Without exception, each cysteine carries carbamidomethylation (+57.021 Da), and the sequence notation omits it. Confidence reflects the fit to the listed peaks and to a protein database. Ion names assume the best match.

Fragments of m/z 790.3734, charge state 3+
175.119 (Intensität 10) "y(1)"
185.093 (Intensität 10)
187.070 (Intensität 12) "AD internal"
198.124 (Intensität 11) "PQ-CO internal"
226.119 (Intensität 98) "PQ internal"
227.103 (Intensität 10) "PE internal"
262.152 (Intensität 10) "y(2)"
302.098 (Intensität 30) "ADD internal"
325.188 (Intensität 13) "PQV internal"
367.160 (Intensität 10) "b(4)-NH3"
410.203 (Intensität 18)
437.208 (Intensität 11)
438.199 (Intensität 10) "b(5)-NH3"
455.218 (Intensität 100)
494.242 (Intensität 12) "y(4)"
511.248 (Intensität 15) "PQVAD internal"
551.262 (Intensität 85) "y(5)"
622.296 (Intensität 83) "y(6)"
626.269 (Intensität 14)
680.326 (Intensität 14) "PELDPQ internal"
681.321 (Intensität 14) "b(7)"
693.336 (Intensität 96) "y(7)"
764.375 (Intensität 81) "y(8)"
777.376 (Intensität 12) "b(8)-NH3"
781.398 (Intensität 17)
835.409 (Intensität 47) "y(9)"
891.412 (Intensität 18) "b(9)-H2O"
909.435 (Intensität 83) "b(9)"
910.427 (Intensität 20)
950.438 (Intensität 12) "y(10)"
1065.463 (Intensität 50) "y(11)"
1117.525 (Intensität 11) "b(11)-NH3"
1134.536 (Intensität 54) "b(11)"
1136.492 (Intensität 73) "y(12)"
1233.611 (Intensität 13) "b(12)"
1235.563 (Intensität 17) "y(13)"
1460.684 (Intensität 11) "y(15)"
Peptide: QTGPAPELDPQVADDAAAAGMTSR
P(correct): 99%
Alternatives: none found
Explained intensity: 84%; Backbone bonds with an ion: 14 of 23; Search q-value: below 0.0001; Neutral mass: 2368.098 Da

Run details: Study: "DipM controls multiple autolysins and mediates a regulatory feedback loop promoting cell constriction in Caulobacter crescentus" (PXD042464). Derived from Caulobacter vibrioides. Recorded for this sample: strain: NA1000 derivative; material: cells; extract: anti-FLAG co-immunoprecipitation after formaldehyde crosslinking. The digestion used trypsin. For these measurements the instrument was Q Exactive Plus and fragmentation was done by HCD.